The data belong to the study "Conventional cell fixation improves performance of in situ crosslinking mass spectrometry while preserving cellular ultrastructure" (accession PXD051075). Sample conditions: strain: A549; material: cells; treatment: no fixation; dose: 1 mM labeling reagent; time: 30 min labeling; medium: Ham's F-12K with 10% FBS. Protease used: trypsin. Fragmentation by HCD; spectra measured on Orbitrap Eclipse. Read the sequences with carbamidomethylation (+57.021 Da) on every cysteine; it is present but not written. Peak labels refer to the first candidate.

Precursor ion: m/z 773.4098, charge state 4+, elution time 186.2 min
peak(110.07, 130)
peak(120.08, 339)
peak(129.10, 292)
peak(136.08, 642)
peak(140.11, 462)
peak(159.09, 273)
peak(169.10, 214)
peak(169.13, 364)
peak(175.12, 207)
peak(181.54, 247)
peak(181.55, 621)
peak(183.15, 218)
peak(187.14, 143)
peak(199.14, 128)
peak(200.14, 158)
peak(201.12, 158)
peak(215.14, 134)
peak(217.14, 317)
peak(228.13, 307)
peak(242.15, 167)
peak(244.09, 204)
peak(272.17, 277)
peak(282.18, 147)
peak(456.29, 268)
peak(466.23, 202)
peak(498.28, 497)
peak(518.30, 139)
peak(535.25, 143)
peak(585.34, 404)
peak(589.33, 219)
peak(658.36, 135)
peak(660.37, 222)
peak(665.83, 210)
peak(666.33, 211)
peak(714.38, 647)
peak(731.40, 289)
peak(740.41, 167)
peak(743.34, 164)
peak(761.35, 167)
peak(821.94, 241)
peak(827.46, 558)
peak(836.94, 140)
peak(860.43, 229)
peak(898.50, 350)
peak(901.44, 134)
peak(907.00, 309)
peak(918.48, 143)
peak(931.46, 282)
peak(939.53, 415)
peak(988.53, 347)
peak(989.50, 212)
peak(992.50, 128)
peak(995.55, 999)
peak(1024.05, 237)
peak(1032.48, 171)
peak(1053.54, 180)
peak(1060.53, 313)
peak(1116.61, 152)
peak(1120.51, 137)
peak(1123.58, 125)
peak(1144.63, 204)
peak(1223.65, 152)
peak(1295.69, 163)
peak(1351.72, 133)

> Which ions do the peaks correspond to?
175.12	y1
272.17	y2
456.29	y3
585.34	y4
714.38	y5
827.46	y6
898.50	y7
995.55	y8
498.28	y8++
1223.65	y10
1351.72	y11
740.41	y12++
821.94	y13++
907.00	y15++
988.53	y16++
1024.05	y17++
761.35	b7
931.46	b9
731.40	y12-H2O++
743.34	b7-H2O
1123.58	b21-H2O++
217.14	a2
169.10	int(PA)
242.15	int(AVA)
244.09	int(NE)
282.18	int(K(prop)P)
535.25	int(YKQD)
136.08	imm. Y

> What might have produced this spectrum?
1. LMNETTAVALAYGIYKQDLPALEEK(prop)PR [90%]

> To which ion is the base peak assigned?
m/z 995.55 is labelled y8, which refers to the last 8 residues (PALEEKPR), charge 1+.

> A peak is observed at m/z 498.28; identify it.
Identity of m/z 498.28: y8++ - the last 8 residues (PALEEKPR), charge 2+.

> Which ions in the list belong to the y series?
y1, y2, y3, y4, y5, y6, y7, y8, y10, y11, y12, y13, y15, y16 and y17.